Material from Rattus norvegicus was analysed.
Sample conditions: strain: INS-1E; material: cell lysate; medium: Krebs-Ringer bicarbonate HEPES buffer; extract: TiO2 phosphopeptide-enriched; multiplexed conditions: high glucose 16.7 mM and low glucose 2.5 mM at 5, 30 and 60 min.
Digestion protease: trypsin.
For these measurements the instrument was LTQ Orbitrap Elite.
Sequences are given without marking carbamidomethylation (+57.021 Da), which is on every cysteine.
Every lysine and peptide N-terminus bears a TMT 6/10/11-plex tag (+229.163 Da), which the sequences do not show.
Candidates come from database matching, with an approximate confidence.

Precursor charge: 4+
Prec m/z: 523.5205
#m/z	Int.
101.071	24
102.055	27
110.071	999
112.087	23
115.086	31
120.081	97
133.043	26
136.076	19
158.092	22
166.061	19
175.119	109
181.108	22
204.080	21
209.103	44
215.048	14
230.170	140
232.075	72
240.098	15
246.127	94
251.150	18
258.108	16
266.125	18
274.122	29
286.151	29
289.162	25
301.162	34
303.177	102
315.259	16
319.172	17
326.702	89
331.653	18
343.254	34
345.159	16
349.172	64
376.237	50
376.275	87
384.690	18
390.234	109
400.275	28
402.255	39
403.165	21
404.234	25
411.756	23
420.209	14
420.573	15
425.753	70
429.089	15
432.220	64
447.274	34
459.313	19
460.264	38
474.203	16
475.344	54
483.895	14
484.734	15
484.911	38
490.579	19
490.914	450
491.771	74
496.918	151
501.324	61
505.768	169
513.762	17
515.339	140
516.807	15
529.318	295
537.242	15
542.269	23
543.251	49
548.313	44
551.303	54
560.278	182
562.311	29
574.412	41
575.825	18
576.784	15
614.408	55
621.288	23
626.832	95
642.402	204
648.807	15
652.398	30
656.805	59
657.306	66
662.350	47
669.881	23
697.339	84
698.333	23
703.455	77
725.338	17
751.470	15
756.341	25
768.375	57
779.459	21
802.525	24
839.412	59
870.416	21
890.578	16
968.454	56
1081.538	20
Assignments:
y1: 175.119
y2: 303.177
y3: 432.220
y4: 560.278
y5: 697.339
y5^2: 349.172
y6: 768.375
y6^2: 384.690
y7: 839.412
y7^2: 420.209
y8: 968.454
y8^2: 484.734
y9: 1081.538
y10^2: 621.288
y11^2: 656.805
y12^2: 725.338
y12^3: 483.895
b1: 343.254
b2: 400.275
b3: 529.318
b4: 642.402
b5: 779.459
b5^2: 390.234
b6^2: 425.753
b7^2: 505.768
b8^2: 562.311
b9^2: 626.832
b10^2: 662.350
y1-17: 158.092
y2-17: 286.151
y4-18: 542.269
y4-17: 543.251
a1: 315.259
a3: 501.324
a4: 614.408
a5: 751.470
HA-28 internal: 181.108
AC-28 internal: 204.080
HA internal: 209.103
AC internal: 232.075
QE-18 internal: 240.098
CI-28 internal: 246.127
LH internal: 251.150
QE internal: 258.108
HQ internal: 266.125
CI internal: 274.122
ACI internal: 345.159
CIE internal: 403.165
ACIE internal: 474.203
imm. Q: 101.071
imm. E: 102.055
imm. H: 110.071
imm. R-17: 112.087
imm. C(cam): 133.043
cleaved tag: 230.170
y11^2 isotope: 657.306
Proposed peptides: {"IGELHACIEAAHQEQR": "99%"}
PTMs: only the fixed ones
Formula: C85[13C]4H144N27[15N]O28S
Calculated mass: 2090.0530 Da
Precursor mass error: -0.1 ppm
Intensity explained: 66%
Protein match: Nuclear mitotic apparatus protein 1 (Numa1, F1LW91)
Protein positions: 646-661
Taxon: Rattus norvegicus